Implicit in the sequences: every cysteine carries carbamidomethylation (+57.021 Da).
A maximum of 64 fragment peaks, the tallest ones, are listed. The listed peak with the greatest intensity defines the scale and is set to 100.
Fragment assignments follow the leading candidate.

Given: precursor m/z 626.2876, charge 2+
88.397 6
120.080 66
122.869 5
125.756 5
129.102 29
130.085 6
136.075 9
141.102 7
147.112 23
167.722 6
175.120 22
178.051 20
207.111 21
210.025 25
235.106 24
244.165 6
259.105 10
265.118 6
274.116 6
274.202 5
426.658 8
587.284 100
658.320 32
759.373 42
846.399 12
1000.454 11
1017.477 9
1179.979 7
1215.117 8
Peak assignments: 120.080 -> imm F, 175.120 -> y1, 207.111 -> a2, 235.106 -> b2, 274.116 -> b3-H2O, 587.284 -> y5, 658.320 -> y6, 759.373 -> y7, 846.399 -> y8
First choice: FSGNSTAPNNSR
Probability: 0.99
Also possible: -
Mods: none
Molecular formula: C50H78N18O20
Calculated monoisotopic mass: 1250.5640 Da
Precursor mass error: -2.7 ppm
Share of listed intensity explained: 61%
Bond coverage: 6 of 11
Source protein: Serine/threonine-protein kinase BUR1 (SGV1, P23293)
Location: 497-508
Species: Saccharomyces cerevisiae
Neutral mass: 1250.561 Da
Residues the ladder does not order: F1-S2, G3-N4, P8-S11

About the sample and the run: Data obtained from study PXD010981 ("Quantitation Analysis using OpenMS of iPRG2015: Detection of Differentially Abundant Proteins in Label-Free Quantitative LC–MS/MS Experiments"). Organism: Saccharomyces cerevisiae. Sample details: strain: S288c (ATCC 204508); material: tryptic digest of whole cells with spiked-in protein digests; spike-in mixture: sample 1. Peptides were produced with trypsin as the protease. The fragmentation method was HCD, and the measurements were made on Q Exactive.